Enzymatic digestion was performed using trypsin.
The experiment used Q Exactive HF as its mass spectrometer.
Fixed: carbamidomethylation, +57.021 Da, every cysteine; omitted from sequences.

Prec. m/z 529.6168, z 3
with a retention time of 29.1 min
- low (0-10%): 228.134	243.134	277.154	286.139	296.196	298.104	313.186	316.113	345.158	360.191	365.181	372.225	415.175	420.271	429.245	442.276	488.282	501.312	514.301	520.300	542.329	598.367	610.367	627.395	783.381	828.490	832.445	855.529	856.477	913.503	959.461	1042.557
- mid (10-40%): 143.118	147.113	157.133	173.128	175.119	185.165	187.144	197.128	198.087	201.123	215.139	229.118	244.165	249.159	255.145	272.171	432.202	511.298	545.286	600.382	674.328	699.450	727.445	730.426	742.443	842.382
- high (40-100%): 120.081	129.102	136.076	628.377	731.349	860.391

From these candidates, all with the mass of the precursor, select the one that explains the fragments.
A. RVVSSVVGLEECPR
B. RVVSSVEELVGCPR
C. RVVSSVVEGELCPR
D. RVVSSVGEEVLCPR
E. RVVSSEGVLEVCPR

Result: C, RVVSSVVEGELCPR. Series b and y, matched ions: 8 for A, 6 for B, 13 for C, 8 for D and 4 for E.

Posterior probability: 0.99
Assigned peaks: 628.377 (b(6)) | 731.349 (y(6)) | 860.391 (y(7)) | 120.081 (b(2)-NH3²⁺) | 600.382 (a(6)) | 727.445 (b(7)) | 545.286 (y(4)) | 272.171 (y(2)) | 201.123 (VE-CO internal) | 175.119 (y(1)) | 432.202 (y(3)) | 229.118 (VE internal) | 699.450 (a(7)) | 511.298 (b(5)-H2O) | 255.145 (y(2)-NH3) | 674.328 (y(5)) | 215.139 (EL-CO internal) | 842.382 (y(7)-H2O) | 959.461 (y(8)) | 1042.557 (b(10)) | 243.134 (EL internal) | 298.104 (EGE-H2O internal) | 913.503 (b(9)) | 415.175 (y(3)-NH3) | 316.113 (EGE internal) | 442.276 (b(4)) | 286.139 (VEG internal) | 610.367 (b(6)-H2O)